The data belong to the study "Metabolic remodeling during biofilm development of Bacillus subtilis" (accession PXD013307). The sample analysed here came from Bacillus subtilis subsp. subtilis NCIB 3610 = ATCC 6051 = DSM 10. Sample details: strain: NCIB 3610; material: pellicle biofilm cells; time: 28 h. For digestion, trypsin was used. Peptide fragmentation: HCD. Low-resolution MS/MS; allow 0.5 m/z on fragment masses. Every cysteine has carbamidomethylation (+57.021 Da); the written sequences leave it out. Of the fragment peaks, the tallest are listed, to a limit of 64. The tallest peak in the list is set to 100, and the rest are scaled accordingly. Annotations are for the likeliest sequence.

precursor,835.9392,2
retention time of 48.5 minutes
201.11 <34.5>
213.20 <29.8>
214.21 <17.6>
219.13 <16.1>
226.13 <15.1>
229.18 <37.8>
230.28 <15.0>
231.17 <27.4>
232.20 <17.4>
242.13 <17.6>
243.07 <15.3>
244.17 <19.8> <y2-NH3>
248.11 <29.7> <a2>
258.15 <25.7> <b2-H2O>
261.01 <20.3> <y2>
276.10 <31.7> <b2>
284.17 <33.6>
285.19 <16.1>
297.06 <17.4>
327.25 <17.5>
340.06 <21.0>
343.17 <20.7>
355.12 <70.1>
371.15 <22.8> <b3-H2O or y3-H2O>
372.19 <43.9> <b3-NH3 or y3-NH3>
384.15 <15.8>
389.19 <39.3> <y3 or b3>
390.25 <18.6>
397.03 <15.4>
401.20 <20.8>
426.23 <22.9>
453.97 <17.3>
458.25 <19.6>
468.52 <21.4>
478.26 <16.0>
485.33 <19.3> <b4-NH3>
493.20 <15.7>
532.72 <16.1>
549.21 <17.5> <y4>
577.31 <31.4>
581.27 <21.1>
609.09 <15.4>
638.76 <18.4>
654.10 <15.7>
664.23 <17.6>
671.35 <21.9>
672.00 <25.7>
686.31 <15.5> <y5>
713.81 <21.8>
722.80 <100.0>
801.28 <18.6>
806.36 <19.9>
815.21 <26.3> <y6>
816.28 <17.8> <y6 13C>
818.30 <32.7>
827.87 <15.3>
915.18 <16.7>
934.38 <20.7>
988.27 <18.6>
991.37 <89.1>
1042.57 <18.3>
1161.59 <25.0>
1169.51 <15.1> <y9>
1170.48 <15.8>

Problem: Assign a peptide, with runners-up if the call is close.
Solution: QFLLQLIEHCQNK (99%)

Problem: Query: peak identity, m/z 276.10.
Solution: The m/z 276.10 peak is b2, meaning the first 2 residues (QF), charge 1+.

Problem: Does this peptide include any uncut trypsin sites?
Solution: Count: 0.

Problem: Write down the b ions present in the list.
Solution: b2.